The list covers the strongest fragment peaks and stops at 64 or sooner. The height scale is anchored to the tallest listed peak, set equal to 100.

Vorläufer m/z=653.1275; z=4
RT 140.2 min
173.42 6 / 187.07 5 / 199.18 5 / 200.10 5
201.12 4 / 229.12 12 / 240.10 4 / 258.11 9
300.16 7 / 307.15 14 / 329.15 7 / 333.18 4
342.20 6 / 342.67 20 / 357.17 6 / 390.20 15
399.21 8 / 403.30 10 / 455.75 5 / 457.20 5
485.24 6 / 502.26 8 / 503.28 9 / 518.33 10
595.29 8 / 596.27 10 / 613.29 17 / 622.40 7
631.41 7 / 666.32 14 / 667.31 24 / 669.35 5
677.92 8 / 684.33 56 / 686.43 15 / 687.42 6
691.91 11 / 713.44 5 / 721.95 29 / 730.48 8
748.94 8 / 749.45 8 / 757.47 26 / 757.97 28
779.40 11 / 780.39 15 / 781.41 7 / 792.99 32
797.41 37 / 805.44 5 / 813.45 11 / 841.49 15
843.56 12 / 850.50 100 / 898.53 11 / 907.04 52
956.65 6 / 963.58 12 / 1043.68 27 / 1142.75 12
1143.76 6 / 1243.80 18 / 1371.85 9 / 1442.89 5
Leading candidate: QVEQQALIDAAAQTVSLLVIDKKK
Est. probability: 0.98
Modified residues: none; Molecular formula: C115H201N31O37; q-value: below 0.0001; Measured neutral mass: 2608.481 Da; Residues the ladder does not order: Q1-E3
Fragment assignments:
173.42 6 ? / 187.07 5 int(DA) / 199.18 5 ? / 200.10 5 int(QA)
201.12 4 int(TV) / 229.12 12 int(VE) / 240.10 4 int(EQ-H2O) / 258.11 9 int(EQ)
300.16 7 int(IDA) / 307.15 14 ? / 329.15 7 int(DAAA) / 333.18 4 ?
342.20 6 int(LID) / 342.67 20 ? / 357.17 6 b3 / 390.20 15 ?
399.21 8 ? / 403.30 10 y3 / 455.75 5 ? / 457.20 5 ?
485.24 6 b4 / 502.26 8 ? / 503.28 9 ? / 518.33 10 y4
595.29 8 b5-H2O / 596.27 10 b5-NH3 / 613.29 17 b5 / 622.40 7 y11++
631.41 7 y5 / 666.32 14 b6-H2O / 667.31 24 b6-NH3 / 669.35 5 ?
677.92 8 y12-NH3++ / 684.33 56 b6 / 686.43 15 y12++ / 687.42 6 ?
691.91 11 ? / 713.44 5 ? / 721.95 29 y13++ / 730.48 8 y6
748.94 8 ? / 749.45 8 ? / 757.47 26 y14++ / 757.97 28 y14++ isotope
779.40 11 b7-H2O / 780.39 15 b7-NH3 / 781.41 7 ? / 792.99 32 y15++
797.41 37 b7 / 805.44 5 ? / 813.45 11 ? / 841.49 15 y16-H2O++
843.56 12 ? / 850.50 100 y16++ / 898.53 11 y17-NH3++ / 907.04 52 y17++
956.65 6 y8 / 963.58 12 y18++ / 1043.68 27 y9 / 1142.75 12 y10
1143.76 6 ? / 1243.80 18 y11 / 1371.85 9 y12 / 1442.89 5 y13

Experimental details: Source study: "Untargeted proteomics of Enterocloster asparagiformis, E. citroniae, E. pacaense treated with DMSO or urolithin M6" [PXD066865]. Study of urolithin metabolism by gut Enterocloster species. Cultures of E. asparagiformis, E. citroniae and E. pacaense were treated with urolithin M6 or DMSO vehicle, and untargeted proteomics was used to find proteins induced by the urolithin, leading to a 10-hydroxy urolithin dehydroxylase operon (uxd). Recorded for this sample: material: cell lysate; treatment: vehicle (DMSO); time: 4 h. Peptides were produced with trypsin as the protease. MS instrument: Orbitrap Fusion.